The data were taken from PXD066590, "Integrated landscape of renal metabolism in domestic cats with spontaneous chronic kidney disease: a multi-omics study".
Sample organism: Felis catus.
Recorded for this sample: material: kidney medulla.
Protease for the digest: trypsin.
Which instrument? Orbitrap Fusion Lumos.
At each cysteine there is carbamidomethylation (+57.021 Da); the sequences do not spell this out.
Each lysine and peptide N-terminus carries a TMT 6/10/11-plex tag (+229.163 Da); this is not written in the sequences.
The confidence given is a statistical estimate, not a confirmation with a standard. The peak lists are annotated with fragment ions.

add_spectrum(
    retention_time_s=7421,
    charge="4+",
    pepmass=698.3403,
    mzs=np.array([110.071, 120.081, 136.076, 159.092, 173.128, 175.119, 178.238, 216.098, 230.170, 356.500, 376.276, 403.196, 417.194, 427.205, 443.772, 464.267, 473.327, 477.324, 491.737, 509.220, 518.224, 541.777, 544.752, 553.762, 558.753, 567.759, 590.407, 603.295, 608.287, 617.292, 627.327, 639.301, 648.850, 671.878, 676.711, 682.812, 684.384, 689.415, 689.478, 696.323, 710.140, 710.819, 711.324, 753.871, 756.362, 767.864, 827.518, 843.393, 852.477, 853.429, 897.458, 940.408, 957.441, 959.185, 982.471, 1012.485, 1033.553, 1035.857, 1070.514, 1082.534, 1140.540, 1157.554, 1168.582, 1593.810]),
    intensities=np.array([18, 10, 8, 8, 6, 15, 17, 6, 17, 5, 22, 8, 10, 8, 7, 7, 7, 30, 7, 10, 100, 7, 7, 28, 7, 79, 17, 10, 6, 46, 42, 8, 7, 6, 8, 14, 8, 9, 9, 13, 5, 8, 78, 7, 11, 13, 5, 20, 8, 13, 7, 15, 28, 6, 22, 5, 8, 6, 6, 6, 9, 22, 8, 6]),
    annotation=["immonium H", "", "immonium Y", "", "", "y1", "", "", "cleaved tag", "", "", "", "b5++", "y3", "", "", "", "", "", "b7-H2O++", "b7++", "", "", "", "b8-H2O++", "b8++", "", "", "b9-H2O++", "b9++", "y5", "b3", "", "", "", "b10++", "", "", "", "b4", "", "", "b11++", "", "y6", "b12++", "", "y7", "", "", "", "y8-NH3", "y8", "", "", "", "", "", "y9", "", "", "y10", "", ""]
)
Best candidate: YMN[+0.9840]GHSDVVMGLVSLNSESLHDR (95%)
Modified residues: deamidation on N3
Chemical formula: C115[13C]4H189N32[15N]O40S2
Theoretical neutral mass: 2789.3316 Da
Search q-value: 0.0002
Protein: Cystathionine gamma-lyase (CTH, A0ABI7Y2U1)
Protein positions: 213-235
Organism: Felis catus